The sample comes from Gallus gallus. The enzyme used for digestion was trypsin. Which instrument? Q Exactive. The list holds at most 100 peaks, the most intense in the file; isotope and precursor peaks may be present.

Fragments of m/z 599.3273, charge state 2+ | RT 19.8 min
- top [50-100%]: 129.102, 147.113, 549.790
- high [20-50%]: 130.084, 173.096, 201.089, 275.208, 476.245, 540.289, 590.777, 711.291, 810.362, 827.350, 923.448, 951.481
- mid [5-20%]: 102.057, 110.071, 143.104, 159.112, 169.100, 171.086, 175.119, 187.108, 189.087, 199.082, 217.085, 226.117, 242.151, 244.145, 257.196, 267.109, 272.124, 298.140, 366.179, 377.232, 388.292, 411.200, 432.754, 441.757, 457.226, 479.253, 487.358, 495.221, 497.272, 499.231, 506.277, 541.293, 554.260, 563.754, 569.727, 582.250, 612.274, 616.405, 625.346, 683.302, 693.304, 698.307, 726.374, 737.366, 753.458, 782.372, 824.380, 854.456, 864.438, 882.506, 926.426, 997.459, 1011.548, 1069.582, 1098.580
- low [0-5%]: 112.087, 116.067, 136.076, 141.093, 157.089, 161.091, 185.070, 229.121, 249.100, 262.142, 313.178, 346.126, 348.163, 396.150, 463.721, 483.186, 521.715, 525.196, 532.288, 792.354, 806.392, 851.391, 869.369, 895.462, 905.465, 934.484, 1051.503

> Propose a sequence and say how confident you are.
* VSEEHEVIKK	almost certain

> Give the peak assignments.
102.057: imm. E | 110.071: imm. H | 129.102: y1-H2O | 130.084: y1-NH3 | 147.113: y1 | 159.112: a2 | 169.100: b2-H2O | 187.108: b2 | 229.121: int(EV) | 249.100: int(EH-H2O) | 257.196: y2-H2O | 267.109: int(EH) | 275.208: y2 | 298.140: b3-H2O | 346.126: int(SEE) | 366.179: int(HEV) | 377.232: y6^2+ | 388.292: y3 | 396.150: int(EEH) | 432.754: y7-H2O^2+ | 441.757: y7^2+ | 483.186: int(SEEH) | 487.358: y4 | 495.221: int(EHEV) | 497.272: y8-H2O^2+ | 506.277: y8^2+ | 525.196: int(EEHE) | 549.790: y9^2+ | 554.260: a5 | 582.250: b5 | 616.405: y5 | 683.302: a6 | 711.291: b6 | 753.458: y6 | 782.372: a7 | 792.354: b7-H2O | 810.362: b7 | 882.506: y7 | 923.448: b8 | 1011.548: y8 | 1098.580: y9

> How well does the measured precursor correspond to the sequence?
Calculated m/z 599.3273 implies an error of 0.0 ppm.

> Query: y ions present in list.
y1, y2, y3, y4, y5, y6, y7, y8 and y9.